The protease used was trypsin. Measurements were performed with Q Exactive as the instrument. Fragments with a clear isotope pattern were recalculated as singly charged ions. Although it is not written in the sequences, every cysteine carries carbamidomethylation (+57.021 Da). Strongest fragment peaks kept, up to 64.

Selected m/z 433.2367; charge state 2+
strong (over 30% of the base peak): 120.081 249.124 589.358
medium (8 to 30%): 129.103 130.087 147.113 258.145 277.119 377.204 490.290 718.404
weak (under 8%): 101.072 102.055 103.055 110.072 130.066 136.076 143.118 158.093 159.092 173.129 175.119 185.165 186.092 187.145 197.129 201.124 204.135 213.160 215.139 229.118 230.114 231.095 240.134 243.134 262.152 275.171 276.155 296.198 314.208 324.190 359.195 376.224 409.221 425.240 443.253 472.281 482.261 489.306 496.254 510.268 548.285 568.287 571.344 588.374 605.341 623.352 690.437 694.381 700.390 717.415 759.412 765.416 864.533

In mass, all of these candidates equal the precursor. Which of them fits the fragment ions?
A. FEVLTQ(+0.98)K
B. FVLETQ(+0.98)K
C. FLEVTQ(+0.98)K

Candidate A, FEVLTQ(+0.98)K. How many b and y ions does each candidate match? 7 for A, 4 for B and 4 for C.

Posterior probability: 98%
Fragment annotation: 120.081 immonium F; 249.124 a2; 589.358 y5; 277.119 b2; 147.113 y1; 377.204 y3; 718.404 y6; 129.103 y1-H2O; 490.290 y4; 130.087 y1-NH3; 258.145 y2-H2O; 102.055 immonium E; 276.155 y2; 700.390 y6-H2O; 213.160 int VL; 185.165 int VL-CO; 215.139 int LT; 197.129 int LT-H2O; 229.118 int EV; 472.281 y4-H2O; 201.124 int EV-CO; 571.344 y5-H2O; 314.208 int VLT; 296.198 int VLT-H2O; 443.253 int EVLT; 359.195 y3-H2O; 187.145 int LT-CO